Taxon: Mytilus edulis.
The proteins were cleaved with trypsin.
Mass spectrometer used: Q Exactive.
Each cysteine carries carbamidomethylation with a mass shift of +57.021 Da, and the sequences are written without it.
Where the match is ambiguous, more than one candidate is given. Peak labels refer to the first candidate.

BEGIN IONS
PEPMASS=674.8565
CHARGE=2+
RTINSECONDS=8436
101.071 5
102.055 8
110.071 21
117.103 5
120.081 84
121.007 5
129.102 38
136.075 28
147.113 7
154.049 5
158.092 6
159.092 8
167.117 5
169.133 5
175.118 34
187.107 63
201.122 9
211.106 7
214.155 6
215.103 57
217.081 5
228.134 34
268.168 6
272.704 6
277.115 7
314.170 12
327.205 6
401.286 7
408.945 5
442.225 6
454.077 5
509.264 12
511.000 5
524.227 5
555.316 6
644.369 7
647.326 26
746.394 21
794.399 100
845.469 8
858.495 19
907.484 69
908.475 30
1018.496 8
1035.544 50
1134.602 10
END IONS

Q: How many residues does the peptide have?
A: It has 11 residues.

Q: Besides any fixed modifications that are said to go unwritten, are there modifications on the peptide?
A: None to report.

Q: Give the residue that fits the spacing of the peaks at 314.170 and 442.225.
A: Spacing 128.055 -> glutamine (Q), residue mass 128.059.

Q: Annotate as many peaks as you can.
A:
- y1, 175.118
- y5, 647.326
- y6, 794.399
- y7, 907.484
- y8, 1035.544
- y9, 1134.602
- b2, 215.103
- b3, 314.170
- b4, 442.225
- b5, 555.316
- y1-NH3, 158.092
- y8-NH3, 1018.496
- a2, 187.107
- int. VQ, 228.134
- int. VVQ, 327.205
- Imm-Q, 101.071
- Imm-F, 120.081

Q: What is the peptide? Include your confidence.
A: DVVQIFNNMLR
Probability: 0.99

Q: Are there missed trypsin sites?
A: No site was missed.

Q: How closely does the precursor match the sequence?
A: The mass error is +1.1 ppm, as the calculated m/z is 674.8557.

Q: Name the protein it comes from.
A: CAB39 (MEDL_61251, A0A8S3UV17), residues 96 to 106; number of other genes with the same peptide: 1.